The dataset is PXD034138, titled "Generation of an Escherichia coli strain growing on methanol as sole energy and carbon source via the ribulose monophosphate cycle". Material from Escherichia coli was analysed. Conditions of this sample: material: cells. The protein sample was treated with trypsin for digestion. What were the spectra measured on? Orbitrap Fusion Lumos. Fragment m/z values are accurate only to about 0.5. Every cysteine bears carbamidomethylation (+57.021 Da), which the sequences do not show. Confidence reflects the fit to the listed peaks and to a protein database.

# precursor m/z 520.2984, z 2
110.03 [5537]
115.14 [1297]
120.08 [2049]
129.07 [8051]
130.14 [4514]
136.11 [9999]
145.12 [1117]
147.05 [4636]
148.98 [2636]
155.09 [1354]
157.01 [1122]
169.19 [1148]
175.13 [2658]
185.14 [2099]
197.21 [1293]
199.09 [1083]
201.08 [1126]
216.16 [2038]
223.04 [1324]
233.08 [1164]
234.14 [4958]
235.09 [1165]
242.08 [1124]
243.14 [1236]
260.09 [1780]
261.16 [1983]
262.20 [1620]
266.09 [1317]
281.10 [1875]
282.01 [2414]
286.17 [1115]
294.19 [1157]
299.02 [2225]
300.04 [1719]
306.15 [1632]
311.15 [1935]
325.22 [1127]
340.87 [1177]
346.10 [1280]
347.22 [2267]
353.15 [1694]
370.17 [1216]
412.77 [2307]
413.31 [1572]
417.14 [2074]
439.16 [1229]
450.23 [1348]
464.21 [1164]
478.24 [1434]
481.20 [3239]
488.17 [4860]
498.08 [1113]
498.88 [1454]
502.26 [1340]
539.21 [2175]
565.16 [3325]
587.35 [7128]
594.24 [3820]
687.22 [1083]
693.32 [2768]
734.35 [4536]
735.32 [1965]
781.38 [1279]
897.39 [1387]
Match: [+43.0058]-TAHQLVLSK (favoured)
Peak assignments: 129.07 -> y1-H2O, 110.03 -> imm(H), 234.14 -> y2, 147.05 -> y1, 594.24 -> b5, 481.20 -> b4, 693.32 -> b6, 412.77 -> y7 2+, 347.22 -> y3, 216.16 -> b2 or y2-H2O, 353.15 -> b3, 464.21 -> b4-NH3, 325.22 -> a3, 145.12 -> b1